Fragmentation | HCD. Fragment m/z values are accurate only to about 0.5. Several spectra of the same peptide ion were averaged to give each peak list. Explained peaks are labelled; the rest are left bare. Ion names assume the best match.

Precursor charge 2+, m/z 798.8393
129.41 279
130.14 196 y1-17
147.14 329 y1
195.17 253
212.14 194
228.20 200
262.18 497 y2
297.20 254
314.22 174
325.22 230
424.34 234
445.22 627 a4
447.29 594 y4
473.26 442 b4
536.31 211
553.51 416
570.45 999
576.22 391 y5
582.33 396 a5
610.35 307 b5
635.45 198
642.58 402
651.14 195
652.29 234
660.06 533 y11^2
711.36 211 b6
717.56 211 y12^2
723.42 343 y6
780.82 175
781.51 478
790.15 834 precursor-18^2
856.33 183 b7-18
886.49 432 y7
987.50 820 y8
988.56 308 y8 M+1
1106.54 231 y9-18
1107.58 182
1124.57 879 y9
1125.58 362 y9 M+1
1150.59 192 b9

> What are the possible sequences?
YDGHHTYFEGQDK
Assignment confidence: confident, 99%